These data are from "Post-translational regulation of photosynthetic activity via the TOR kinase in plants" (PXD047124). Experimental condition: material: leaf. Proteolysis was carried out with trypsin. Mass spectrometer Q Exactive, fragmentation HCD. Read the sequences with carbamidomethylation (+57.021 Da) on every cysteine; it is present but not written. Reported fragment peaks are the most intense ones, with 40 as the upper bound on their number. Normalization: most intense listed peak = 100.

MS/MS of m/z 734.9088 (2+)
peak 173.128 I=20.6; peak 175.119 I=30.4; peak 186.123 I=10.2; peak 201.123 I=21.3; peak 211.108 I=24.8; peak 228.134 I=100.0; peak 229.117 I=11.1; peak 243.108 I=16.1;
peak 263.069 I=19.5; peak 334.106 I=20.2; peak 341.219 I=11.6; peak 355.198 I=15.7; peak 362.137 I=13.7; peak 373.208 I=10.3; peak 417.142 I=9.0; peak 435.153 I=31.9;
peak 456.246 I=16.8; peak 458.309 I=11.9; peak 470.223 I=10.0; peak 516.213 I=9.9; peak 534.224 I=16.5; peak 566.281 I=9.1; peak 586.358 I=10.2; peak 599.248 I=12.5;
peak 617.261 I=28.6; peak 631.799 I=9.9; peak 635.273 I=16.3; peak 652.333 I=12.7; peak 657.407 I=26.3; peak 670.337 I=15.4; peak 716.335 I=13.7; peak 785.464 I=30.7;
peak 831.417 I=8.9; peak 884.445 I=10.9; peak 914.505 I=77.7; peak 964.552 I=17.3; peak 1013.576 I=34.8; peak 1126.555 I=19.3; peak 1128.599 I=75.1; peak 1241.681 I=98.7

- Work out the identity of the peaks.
  228.134 = b(2), 1241.681 = y(11), 914.505 = y(8), 1128.599 = y(10), 1013.576 = y(9), 785.464 = y(7), 175.119 = y(1), 657.407 = y(6), 211.108 = b(2)-NH3, 201.123 = internal-ID-CO, 456.246 = b(4), 458.309 = y(4), 341.219 = b(3), 229.117 = internal-ID

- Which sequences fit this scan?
  VQIDVEQAQALVR
Confidence: very strong, 99%

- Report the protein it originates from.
  Serrate RNA effector molecule isoform X1 (LOC104214238, A0A1U7VB37, Nicotiana sylvestris), residues 353 to 365; number of other genes with the same peptide: 2.

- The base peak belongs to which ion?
  The m/z 228.134 peak is b(2), meaning the first 2 residues (VQ), charge 1+.